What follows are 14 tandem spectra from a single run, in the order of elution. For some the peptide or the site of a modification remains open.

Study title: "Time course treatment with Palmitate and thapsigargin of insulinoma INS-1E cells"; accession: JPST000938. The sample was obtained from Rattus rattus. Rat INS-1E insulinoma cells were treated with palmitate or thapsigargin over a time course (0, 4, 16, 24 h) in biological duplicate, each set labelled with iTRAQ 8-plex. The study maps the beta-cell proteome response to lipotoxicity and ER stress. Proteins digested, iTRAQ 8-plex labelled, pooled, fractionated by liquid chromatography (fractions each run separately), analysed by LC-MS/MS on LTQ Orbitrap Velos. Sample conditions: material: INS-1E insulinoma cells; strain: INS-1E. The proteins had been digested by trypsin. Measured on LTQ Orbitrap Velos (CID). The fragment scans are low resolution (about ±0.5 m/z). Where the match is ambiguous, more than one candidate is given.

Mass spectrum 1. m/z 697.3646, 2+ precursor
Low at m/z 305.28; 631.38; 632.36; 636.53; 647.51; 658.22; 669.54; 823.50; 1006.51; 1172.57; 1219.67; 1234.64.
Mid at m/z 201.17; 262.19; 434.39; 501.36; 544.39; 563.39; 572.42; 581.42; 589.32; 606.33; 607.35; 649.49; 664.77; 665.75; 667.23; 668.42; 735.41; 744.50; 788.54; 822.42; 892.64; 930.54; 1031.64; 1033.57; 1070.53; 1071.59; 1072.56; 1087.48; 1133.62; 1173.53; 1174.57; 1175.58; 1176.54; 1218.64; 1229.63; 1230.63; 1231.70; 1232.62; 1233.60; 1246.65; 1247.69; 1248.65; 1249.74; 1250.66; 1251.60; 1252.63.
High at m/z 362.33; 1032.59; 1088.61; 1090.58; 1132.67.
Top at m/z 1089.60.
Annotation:
262.19 → y2
362.33 → b1
544.39 → a3
572.42 → b3
589.32 → y5-NH3
606.33 → y5
607.35 → y5 iso1
735.41 → y6
788.54 → b5
822.42 → y7
823.50 → y7 iso1
1032.59 → y9
1033.57 → y9 iso1
1132.67 → b8
1133.62 → b8 iso1
1219.67 → b9
Potential peptides: {"(+304.21)-GPLSENTESR": 0.99}
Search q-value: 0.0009
Observed mass: 1392.715 Da

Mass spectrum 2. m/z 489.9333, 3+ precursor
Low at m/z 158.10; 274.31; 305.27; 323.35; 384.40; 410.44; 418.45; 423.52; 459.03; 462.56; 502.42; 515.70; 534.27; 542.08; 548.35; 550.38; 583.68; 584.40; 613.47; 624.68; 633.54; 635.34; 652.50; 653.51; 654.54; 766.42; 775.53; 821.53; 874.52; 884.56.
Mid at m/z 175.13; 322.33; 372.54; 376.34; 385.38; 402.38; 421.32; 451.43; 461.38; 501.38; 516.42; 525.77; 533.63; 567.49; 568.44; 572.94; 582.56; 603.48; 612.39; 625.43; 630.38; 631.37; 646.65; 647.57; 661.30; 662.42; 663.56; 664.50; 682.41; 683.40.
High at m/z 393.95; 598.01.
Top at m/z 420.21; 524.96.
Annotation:
158.10 → y1-NH3
175.13 → y1
274.31 → y2
393.95 → y6^2+
402.38 → y3
420.21 → b1 or b4^2+
451.43 → y7^2+
501.38 → y4
502.42 → y4 iso1
524.96 → y8^2+
567.49 → b2
598.01 → b7^2+
630.38 → y5
631.37 → y5 iso1
682.41 → b3
683.40 → b3 iso1
Potential peptides: {"(+304.21)-DFDREVQVR": 0.99}
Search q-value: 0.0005
Observed mass: 1466.778 Da

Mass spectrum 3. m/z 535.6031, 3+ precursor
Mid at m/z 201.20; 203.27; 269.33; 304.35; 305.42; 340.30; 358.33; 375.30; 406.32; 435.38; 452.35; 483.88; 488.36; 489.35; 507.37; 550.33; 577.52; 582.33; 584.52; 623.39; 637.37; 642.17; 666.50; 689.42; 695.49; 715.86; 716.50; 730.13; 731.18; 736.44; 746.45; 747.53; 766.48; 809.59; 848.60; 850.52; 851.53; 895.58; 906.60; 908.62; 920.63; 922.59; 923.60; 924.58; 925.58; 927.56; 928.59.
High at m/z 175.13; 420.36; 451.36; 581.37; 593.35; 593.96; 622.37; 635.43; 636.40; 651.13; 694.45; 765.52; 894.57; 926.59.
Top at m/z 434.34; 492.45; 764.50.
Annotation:
175.13 → y1
304.35 → y2
420.36 → b1
451.36 → y3
452.35 → y3 iso1
492.45 → y7^2+
507.37 → b2
550.33 → y4
593.35 → y9^2+
622.37 → b3
623.39 → b3 iso1
715.86 → b9^2+
736.44 → b4
Potential peptides: {"(+304.21)-DSDNYRVFER": 0.99}
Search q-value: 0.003
Observed mass: 1603.787 Da

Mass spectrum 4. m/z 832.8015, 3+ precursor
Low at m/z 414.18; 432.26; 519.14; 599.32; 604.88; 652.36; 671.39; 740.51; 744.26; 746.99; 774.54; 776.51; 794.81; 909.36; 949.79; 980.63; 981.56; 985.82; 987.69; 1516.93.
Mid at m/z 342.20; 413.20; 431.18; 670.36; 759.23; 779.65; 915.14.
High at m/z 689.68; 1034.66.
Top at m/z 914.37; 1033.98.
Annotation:
342.20 → b3-H2O
413.20 → b4-H2O
414.18 → b4-H2O iso1
431.18 → b4
432.26 → b4 iso1
599.32 → b6
670.36 → b7
671.39 → b7 iso1
689.68 → y16^3+
759.23 → y9^2+
794.81 → y10^2+
909.36 → b10
914.37 → y13^2+
949.79 → y14^2+
980.63 → b11
981.56 → b11 iso1
1033.98 → y16^2+
1516.93 → y9
Potential peptides: {"(+42.01)-SETAPAAPAAAPPAEK(+304.21)APAK(+304.21)": 0.90}
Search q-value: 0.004
Observed mass: 2495.383 Da

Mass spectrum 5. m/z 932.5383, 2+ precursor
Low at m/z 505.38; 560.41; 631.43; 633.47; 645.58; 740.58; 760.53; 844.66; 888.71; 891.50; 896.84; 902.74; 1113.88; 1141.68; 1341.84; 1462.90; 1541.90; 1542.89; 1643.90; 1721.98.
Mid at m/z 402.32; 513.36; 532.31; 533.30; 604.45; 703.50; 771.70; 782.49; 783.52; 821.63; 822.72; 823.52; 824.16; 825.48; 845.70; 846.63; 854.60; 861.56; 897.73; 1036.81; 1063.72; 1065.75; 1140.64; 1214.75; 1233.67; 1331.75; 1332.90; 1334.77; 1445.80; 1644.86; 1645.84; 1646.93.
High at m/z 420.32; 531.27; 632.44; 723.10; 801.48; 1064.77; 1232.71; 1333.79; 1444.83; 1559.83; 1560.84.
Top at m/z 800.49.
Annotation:
402.32 → y3
420.32 → b1
505.38 → a2
513.36 → y4-H2O
531.27 → y4
532.31 → y4 iso1
533.30 → b2
604.45 → a3
632.44 → b3
633.47 → b3 iso1
723.10 → y10^2+
782.49 → y7-H2O
800.49 → y7
801.48 → y7 iso1
1036.81 → a4
1064.77 → b4
1065.75 → b4 iso1
1214.75 → y8-H2O
1232.71 → y8
1233.67 → y8 iso1
1331.75 → y9
1332.90 → y9 iso1
1333.79 → b7
1334.77 → b7 iso1
1444.83 → y10
1462.90 → b8
1559.83 → b9-NH3
1560.84 → b9-NH3 iso1
Potential peptides: {"(+304.21)-DLVK(+304.21)PGDENLR": 0.99}
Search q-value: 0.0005
Observed mass: 1863.062 Da

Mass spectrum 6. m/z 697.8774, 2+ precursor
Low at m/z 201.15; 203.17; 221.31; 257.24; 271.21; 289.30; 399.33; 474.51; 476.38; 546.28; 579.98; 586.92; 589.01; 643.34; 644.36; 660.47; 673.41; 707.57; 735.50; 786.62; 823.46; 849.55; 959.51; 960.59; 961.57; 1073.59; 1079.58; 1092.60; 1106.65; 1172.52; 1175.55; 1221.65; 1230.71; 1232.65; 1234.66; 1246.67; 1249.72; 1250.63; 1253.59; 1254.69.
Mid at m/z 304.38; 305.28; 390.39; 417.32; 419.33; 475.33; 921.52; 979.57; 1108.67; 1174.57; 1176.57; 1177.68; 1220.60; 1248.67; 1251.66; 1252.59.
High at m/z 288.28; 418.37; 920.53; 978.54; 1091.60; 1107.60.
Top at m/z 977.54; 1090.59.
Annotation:
288.28 → y2
390.39 → a1
417.32 → y3
418.37 → b1
419.33 → b1 iso1
475.33 → b2
476.38 → b2 iso1
546.28 → y4
660.47 → y5
735.50 → b4
849.55 → b5
920.53 → y7
921.52 → y7 iso1
959.51 → y8-H2O
977.54 → y8
1090.59 → b7-NH3
1091.60 → b7-NH3 iso1
1107.60 → b7
1108.67 → b7 iso1
1220.60 → b8
1221.65 → b8 iso1
Potential peptides: {"(+304.21)-LGPYNEELR": 0.99}
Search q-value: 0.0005
Observed mass: 1393.740 Da

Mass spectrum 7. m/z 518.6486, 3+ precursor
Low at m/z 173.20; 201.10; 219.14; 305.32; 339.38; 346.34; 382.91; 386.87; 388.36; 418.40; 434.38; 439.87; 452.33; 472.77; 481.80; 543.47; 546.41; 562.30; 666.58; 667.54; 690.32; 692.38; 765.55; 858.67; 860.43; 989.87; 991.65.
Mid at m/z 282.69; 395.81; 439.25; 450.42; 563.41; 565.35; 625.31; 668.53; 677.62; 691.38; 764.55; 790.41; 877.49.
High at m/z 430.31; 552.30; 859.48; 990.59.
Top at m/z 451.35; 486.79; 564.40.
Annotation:
282.69 → y2^2+
339.38 → y3^2+
395.81 → b4^2+
430.31 → b5-H2O^2+
439.25 → b5^2+
451.35 → y1
452.33 → y1 iso1
486.79 → b6-H2O^2+
552.30 → b7^2+
562.30 → b2
564.40 → y2
565.35 → y2 iso1
677.62 → y3
691.38 → b3
692.38 → b3 iso1
764.55 → y4
765.55 → y4 iso1
790.41 → b4
859.48 → b5-H2O
877.49 → b5
990.59 → b6
991.65 → b6 iso1
Potential peptides: {"(+304.21)-EQEVSILK(+304.21)": 0.99}
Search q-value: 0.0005
Observed mass: 1552.924 Da

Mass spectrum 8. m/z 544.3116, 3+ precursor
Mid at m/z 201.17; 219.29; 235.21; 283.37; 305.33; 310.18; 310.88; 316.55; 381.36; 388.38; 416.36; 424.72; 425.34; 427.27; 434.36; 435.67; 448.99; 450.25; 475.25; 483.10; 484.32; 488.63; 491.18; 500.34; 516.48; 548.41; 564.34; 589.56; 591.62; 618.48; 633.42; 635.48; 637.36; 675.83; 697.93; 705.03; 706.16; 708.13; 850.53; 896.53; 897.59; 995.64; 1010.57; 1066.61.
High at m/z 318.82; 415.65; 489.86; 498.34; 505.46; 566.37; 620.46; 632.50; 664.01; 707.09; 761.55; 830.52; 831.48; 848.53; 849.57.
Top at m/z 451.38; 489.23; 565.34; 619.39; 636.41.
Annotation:
283.37 → y2^2+
318.82 → y3^2+
381.36 → b4^2+
415.65 → b5-H2O^2+
424.72 → b5^2+
434.36 → b1
435.67 → y5^2+
451.38 → y1
489.23 → b6-H2O^2+
498.34 → b6^2+
500.34 → y6^2+
505.46 → a2
548.41 → y2-NH3
565.34 → y2
566.37 → y2 iso1
618.48 → y3-H2O
619.39 → y3-NH3
620.46 → y3-NH3 iso1
632.50 → b3
636.41 → y3
637.36 → y3 iso1
761.55 → b4
830.52 → b5-H2O
831.48 → b5-H2O iso1
848.53 → b5
995.64 → b6
1066.61 → b7
Potential peptides: {"(+304.21)-EVVESFANK(+304.21)": 0.99}
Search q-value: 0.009
Observed mass: 1629.913 Da

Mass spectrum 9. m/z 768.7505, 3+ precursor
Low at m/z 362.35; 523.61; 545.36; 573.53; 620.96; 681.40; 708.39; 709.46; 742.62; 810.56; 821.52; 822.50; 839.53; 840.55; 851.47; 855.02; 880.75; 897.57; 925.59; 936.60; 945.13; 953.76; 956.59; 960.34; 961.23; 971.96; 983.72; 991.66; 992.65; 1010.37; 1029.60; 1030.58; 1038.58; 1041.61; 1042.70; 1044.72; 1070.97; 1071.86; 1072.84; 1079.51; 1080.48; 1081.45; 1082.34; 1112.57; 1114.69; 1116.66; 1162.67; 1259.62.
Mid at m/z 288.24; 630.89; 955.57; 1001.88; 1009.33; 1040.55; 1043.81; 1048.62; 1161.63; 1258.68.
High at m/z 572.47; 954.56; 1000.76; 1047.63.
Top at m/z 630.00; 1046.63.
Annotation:
288.24 → y2
572.47 → b5^2+ or y9-H2O^2+
630.00 → b6^2+
708.39 → y5
709.46 → y5 iso1
742.62 → b8^2+
821.52 → y6
822.50 → y6 iso1
1000.76 → b12-NH3^2+ or a4
1009.33 → b12^2+
1046.63 → y8
1047.63 → y8 iso1
1161.63 → y9
1162.67 → y9 iso1
1258.68 → b6
1259.62 → b6 iso1
Potential peptides: {"(+304.21)-GSFK(+304.21)DDPQLYQEIR": 0.99}
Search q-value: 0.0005
Observed mass: 2303.230 Da

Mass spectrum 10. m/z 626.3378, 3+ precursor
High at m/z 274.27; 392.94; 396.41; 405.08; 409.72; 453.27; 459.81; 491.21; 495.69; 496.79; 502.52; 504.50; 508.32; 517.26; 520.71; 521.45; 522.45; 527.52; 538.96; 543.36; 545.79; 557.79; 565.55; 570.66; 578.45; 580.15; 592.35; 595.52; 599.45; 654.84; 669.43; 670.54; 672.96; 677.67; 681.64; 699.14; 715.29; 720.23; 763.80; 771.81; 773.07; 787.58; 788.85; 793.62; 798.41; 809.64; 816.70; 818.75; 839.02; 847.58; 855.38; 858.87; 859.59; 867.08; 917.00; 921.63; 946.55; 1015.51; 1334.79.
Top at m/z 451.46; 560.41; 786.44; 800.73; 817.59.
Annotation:
502.52 → b7^2+
521.45 → y11-H2O^2+
545.79 → b8^2+
560.41 → y5
773.07 → b13^2+
816.70 → b14^2+
Potential peptides: {"(+304.21)-ALEEAANSGGLNLSAR": 0.90}
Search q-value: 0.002
Observed mass: 1875.992 Da

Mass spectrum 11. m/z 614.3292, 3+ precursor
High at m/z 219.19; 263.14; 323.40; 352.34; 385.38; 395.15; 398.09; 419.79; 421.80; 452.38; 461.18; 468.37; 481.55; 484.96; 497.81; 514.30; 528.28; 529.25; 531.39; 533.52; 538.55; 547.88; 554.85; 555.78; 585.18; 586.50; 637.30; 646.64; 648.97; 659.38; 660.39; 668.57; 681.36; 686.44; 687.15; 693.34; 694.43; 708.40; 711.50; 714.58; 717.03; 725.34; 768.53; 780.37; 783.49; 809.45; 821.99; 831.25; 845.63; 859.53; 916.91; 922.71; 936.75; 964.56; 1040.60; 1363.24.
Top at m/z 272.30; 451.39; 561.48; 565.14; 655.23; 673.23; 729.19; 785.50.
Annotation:
272.30 → y2
323.40 → y5^2+
385.38 → y3
461.18 → b6^2+ or y7^2+
514.30 → y4-H2O
554.85 → y9^2+
655.23 → b9^2+
729.19 → b10^2+
785.50 → b11^2+
Potential peptides: {"(+304.21)-GEIETSQM(+15.99)LFIPR": 0.75}
Observed mass: 1839.966 Da

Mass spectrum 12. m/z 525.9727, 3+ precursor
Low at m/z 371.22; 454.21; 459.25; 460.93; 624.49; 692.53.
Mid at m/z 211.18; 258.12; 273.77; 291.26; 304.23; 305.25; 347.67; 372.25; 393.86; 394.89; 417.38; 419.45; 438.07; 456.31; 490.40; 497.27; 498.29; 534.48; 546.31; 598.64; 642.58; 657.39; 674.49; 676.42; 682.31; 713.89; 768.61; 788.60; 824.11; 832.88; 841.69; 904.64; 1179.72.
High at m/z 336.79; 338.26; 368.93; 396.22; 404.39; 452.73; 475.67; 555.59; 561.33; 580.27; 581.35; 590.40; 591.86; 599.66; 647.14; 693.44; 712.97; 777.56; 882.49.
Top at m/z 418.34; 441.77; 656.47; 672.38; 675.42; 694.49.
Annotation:
336.79 → y6^2+
418.34 → b1
419.45 → b1 iso1
441.77 → y8^2+
452.73 → b5^2+
498.29 → y9^2+
580.27 → y10^2+
581.35 → b2
672.38 → y6
692.53 → b10-H2O^2+
694.49 → b3
882.49 → y8
904.64 → b5
Potential peptides: {"(+304.21)-IYIPLPEEAAR": 0.90}
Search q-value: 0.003
Observed mass: 1574.896 Da

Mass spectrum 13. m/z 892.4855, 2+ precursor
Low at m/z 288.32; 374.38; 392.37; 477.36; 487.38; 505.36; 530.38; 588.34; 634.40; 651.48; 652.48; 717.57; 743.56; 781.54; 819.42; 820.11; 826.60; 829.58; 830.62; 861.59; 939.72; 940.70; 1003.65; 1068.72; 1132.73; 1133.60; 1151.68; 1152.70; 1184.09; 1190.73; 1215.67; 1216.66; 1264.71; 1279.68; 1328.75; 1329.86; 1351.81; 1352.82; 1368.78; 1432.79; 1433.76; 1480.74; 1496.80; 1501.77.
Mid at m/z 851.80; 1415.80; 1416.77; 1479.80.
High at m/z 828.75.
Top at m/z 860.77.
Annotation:
288.32 → y2
392.37 → b1
505.36 → b2
743.56 → y6
781.54 → b4
1003.65 → y8
1479.80 → b10-NH3
1480.74 → b10-NH3 iso1
Potential peptides: {"(+304.21)-SIM(+15.99)ELM(+15.99)NVLELR": 0.90}
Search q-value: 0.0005
Observed mass: 1782.956 Da

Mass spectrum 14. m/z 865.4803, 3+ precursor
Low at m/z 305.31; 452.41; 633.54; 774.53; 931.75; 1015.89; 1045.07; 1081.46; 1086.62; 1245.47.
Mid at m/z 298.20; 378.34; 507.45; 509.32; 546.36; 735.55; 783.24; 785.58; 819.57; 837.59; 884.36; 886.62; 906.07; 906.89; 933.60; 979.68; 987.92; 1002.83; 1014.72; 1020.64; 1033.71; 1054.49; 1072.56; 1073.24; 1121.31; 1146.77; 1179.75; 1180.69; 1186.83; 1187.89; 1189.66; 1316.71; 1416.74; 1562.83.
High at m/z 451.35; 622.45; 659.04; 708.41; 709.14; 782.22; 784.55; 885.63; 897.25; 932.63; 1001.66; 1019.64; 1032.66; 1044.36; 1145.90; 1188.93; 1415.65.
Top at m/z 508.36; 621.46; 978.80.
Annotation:
451.35 → y1
452.41 → y1 iso1
508.36 → y2
509.32 → y2 iso1
546.36 → b2
621.46 → y3
622.45 → y3 iso1
633.54 → b3
659.04 → b10^2+
708.41 → b11^2+
782.22 → b12^2+
784.55 → y4
785.58 → y4 iso1
819.57 → b5
885.63 → y5
886.62 → y5 iso1
897.25 → b14-H2O^2+
906.07 → b14^2+
932.63 → b6
933.60 → b6 iso1
978.80 → b15-H2O^2+
1001.66 → b7-H2O
1002.83 → b7-H2O iso1
1014.72 → y6-H2O
1019.64 → b7
1020.64 → b7 iso1
1032.66 → y6
1033.71 → y6 iso1
1044.36 → b16^2+
1072.56 → b17^2+
1179.75 → y7
1180.69 → y7 iso1
1316.71 → b10
1562.83 → b12
Potential peptides: {"(+304.21)-LQSGELSPEAVFFTYLGK(+304.21)": 0.99}
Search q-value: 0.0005
Observed mass: 2593.419 Da